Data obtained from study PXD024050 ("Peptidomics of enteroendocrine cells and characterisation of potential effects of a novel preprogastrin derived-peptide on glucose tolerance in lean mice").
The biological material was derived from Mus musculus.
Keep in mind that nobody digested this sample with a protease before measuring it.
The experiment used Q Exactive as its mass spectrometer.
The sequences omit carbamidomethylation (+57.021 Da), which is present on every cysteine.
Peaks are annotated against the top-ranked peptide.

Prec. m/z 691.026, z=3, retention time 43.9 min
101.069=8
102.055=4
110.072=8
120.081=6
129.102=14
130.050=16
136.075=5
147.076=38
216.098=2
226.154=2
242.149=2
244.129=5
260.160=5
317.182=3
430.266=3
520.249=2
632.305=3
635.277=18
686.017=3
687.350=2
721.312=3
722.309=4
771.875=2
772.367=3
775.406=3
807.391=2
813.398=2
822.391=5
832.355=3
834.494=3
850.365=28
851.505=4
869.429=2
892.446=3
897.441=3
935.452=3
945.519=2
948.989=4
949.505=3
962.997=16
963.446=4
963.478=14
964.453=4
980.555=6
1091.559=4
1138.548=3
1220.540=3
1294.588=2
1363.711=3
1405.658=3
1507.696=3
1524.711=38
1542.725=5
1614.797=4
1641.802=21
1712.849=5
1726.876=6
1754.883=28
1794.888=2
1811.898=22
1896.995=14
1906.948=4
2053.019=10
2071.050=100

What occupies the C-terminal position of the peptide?
It is glutamine (Q).

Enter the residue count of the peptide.
18 amino acid residues.

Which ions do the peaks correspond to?
147.076 = y1+ | 260.160 = y2+ | 317.182 = y3+ | 430.266 = y4+ | 851.505 = y8+ | 980.555 = y9+ | 520.249 = b4+ | 635.277 = b5+ | 722.309 = b6+ | 850.365 = b7+ | 963.446 = b8+ | 1220.540 = b10+ | 1405.658 = b12+ | 1542.725 = b13+ | 771.875 = b13++ | 1641.802 = b14+ | 1754.883 = b15+ | 1811.898 = b16+ | 962.997 = b17++ | 130.050 = y1-NH3+ | 242.149 = y2-H2O+ | 834.494 = y8-NH3+ | 948.989 = y17-H2O++ | 832.355 = b7-H2O+ | 1524.711 = b13-H2O+ | 869.429 = b15-NH3++ | 1794.888 = b16-NH3+ | 897.441 = b16-H2O++ | 1906.948 = b17-H2O+ | 935.452 = a8+ | 1726.876 = a15+ | 2071.050 = precursor+ | 216.098 = int(SQ) | 101.069 = Imm-Q | 102.055 = Imm-E | 110.072 = Imm-H | 120.081 = Imm-F | 964.453 = b8+ isotope

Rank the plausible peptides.
RDFTDSQLQEGKHVIGLQ
Confidence: firm
Alternatives: none in contention

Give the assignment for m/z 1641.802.
That peak, m/z 1641.802, is b14+: the first 14 residues (RDFTDSQLQEGKHV), charge 1+.

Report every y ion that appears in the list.
y1, y2, y3, y4, y8 and y9.

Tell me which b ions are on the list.
b4, b5, b6, b7, b8, b10, b12, b13, b14, b15, b16 and b17.

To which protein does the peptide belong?
Transgelin (Tagln, P37804), residues 161 to 178.